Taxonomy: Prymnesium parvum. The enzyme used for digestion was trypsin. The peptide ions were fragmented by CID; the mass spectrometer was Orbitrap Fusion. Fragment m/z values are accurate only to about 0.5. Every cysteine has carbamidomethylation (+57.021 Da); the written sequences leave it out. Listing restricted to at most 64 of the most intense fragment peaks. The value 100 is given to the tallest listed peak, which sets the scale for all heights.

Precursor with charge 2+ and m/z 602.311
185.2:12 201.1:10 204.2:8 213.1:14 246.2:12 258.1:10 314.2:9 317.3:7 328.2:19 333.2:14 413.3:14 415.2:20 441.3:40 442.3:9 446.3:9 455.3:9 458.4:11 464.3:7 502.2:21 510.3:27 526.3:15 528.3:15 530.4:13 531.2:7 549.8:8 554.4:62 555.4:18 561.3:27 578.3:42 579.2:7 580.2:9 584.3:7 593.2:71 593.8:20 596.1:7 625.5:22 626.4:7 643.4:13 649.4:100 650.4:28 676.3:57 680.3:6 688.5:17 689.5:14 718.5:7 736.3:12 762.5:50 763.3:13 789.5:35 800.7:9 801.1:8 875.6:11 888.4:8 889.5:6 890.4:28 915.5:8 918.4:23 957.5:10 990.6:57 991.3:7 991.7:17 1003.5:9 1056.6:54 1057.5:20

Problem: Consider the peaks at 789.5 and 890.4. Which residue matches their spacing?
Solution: That is a gap of 100.9, so it matches threonine (T) (residue mass 101.0).

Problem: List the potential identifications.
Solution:
- SLLTIDPSDSR | near certain, 99%

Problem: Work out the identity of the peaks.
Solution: y4 = 464.3, y5 = 561.3, y6 = 676.3, y7 = 789.5, y8 = 890.4, y9 = 1003.5, y9++ = 502.2, b2 = 201.1, b3 = 314.2, b4 = 415.2, b5 = 528.3, b6 = 643.4, y10-H2O++ = 549.8, b5-H2O = 510.3, b6-H2O = 625.5, precursor-H2O++ = 593.2

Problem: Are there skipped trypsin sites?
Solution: None.

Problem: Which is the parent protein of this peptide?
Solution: DnaJ homologue subfamily C GRV2/DNAJC13 N-terminal domain-containing protein (AB1Y20_002168, A0AB34J864), residues 98 to 108.